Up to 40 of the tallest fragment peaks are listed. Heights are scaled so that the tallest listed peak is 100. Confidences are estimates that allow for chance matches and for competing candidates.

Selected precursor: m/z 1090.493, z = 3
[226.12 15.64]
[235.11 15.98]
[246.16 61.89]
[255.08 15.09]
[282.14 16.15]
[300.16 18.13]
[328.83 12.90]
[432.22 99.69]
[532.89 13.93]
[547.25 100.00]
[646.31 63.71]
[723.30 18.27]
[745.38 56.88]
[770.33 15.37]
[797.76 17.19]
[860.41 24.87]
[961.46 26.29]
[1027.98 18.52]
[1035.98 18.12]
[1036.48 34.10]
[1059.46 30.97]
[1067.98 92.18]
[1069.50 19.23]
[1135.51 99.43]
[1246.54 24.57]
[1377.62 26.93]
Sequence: YALDEMPTTLPQGTINM(+15.99)NQC(+71.04)TDVVDGEAR
Match confidence: 40%
Ion assignments:
547.25  y5
432.22  y4
1135.51  y10
1067.98  y19^2+
646.31  y6
246.16  y2
745.38  y7
1036.48  y19-CH4SO^2+ iso1
1059.46  y19-NH3^2+
961.46  y9
860.41  y8
1246.54  y11-NH3
723.30  b6
300.16  int. ALD
1035.98  y19-CH4SO^2+
235.11  b2
226.12  int. PQ

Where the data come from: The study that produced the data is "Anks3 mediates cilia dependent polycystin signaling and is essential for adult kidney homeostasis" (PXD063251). Sample source (organism): Mus musculus. Recorded for this sample: strain: Pkd1 flox/flox; Pax8rtTA; TetOCre; material: primary kidney cell culture; extract: anti-Anks3 immunoprecipitate, 75 kDa gel band. Cleaved with trypsin. Spectra were acquired on Q Exactive Plus.